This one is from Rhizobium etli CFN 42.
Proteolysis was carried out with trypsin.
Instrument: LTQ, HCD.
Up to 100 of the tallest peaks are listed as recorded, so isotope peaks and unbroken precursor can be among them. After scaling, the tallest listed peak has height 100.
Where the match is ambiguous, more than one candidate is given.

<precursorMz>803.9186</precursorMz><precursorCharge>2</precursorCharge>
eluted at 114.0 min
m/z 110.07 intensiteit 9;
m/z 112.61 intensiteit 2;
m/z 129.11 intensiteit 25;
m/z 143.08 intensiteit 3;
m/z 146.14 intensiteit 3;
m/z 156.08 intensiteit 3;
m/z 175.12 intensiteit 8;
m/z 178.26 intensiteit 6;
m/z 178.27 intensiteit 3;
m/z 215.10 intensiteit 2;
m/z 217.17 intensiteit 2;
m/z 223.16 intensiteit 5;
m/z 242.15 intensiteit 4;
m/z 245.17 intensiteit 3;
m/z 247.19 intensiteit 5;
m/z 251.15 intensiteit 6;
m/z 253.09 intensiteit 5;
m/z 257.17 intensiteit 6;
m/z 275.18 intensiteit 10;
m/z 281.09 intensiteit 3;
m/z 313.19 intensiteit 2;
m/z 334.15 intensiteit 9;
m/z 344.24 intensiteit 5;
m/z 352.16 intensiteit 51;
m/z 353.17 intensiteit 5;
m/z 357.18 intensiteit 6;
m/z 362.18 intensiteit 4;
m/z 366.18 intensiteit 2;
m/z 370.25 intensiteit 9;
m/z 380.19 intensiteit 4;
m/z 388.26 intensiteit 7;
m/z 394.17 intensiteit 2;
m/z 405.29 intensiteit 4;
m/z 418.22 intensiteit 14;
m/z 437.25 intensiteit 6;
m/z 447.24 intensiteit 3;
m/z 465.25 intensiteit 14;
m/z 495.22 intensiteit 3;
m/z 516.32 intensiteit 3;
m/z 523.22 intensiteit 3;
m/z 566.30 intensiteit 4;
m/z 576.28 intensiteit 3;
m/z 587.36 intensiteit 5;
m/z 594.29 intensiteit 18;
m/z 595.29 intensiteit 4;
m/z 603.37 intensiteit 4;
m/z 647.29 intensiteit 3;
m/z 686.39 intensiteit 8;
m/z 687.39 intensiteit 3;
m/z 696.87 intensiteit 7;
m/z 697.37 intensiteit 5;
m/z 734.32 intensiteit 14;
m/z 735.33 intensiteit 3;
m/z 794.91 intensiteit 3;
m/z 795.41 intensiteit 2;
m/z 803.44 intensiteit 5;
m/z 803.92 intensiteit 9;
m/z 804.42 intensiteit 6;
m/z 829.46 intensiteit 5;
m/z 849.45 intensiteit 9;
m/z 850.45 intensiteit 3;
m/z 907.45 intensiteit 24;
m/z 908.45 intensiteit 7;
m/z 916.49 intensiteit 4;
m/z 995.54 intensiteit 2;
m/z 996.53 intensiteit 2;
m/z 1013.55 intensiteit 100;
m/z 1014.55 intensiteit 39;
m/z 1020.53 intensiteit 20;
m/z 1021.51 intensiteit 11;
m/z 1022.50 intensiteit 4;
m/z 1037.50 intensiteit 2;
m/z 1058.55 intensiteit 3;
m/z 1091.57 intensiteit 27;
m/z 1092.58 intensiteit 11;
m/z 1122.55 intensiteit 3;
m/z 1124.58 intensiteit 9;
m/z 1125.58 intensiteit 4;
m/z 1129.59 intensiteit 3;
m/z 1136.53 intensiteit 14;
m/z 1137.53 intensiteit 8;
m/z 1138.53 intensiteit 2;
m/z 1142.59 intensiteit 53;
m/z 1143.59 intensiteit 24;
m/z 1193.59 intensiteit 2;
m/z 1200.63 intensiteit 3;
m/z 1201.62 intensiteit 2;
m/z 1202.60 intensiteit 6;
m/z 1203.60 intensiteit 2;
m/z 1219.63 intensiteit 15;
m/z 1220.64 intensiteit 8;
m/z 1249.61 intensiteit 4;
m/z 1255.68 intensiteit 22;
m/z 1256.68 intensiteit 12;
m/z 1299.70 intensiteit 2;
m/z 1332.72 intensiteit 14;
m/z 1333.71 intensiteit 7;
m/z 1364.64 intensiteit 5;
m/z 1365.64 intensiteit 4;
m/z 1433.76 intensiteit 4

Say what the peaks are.
175.12 y1 +R, 603.37 y5, 829.46 y7 +PE, 916.49 y8 +S, 1013.55 y9 +P, 1142.59 y10 +E, 1255.68 y11 +I, 696.87 y12 2+ +H, 215.10 b2 +VD, 352.16 b3 +H, 465.25 b4 +I, 594.29 b5 +E, 995.54 y9-H2O, 996.53 y9-NH3, 1124.58 y10-H2O, 334.15 b3-H2O, 447.24 b4-H2O, 576.28 b5-H2O, 437.25 a4, 566.30 a5, 794.91 p-H2O 2+, 803.92 p 2+, 223.16 internal HI-CO, 251.15 internal HI, 253.09 internal DH, 362.18 internal HIE-H2O, 366.18 internal DHI, 380.19 internal HIE, 495.22 internal DHIE, 110.07 H immonium, 353.17 b3 isotope, 595.29 b5 isotope, 697.37 y12 2+ isotope, 795.41 p-H2O 2+ isotope, 804.42 p 2+ isotope, 1014.55 y9 isotope, 1125.58 y10-H2O isotope, 1143.59 y10 isotope, 1256.68 y11 isotope

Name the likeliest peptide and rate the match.
VDHIEPSPEMLALR
Estimated confidence: almost certain

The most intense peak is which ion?
Assignment for m/z 1013.55: y9, i.e. the last 9 residues (PSPEMLALR), charge 1+.

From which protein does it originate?
Cytochrome p450 monooxygenase protein (RHE_PD00252, Q8KLD9), residues 14 to 27.